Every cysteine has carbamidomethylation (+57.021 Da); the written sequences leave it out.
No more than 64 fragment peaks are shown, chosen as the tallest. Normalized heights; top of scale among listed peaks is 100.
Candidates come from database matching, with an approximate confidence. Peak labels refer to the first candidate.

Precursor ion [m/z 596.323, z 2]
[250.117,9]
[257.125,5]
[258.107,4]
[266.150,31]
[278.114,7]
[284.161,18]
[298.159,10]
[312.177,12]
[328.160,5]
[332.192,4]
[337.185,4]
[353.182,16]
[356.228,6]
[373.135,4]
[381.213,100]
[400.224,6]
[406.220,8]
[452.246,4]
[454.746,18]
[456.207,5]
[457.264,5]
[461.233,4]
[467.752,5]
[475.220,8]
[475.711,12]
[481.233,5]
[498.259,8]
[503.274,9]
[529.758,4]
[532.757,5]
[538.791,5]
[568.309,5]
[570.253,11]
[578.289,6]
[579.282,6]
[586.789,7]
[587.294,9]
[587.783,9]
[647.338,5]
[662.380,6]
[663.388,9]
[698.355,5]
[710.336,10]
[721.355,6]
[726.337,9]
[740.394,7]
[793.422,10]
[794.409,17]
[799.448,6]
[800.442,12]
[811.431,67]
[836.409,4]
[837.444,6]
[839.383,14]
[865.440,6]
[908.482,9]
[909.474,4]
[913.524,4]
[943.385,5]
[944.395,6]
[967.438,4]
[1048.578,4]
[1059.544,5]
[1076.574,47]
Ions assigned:
* 284.161 = y3
* 381.213 = y4
* 452.246 = y5
* 836.409 = y9
* 356.228 = b3
* 740.394 = b7
* 811.431 = b8
* 406.220 = b8²⁺
* 908.482 = b9
* 454.746 = b9²⁺
* 503.274 = b10²⁺
* 1076.574 = b11
* 538.791 = b11²⁺
* 266.150 = y3-H2O
* 721.355 = y8-H2O
* 793.422 = b8-H2O
* 794.409 = b8-NH3
* 1059.544 = b11-NH3
* 1048.578 = a11
* 337.185 = int. AAPP
* 456.207 = int. PESAA
Peptide call: LKNPESAAPPAP
ID confidence: very strong
Other contenders: none close
PTMs: none
Formula: C53H86N14O17
Calculated monoisotopic mass: 1190.6295 Da
Protein: Uncharacterized protein (MXAN_4024, Q1D570)
Species: Myxococcus xanthus
Neutral mass: 1190.631 Da

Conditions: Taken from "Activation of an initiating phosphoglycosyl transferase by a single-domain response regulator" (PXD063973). In terms of species, the sample is from Myxococcus xanthus DK 1622. Sample conditions: strain: DK1622 background; material: cells. Digest: trypsin. Peptides were fragmented with HCD and the spectra were recorded on Orbitrap Exploris 480.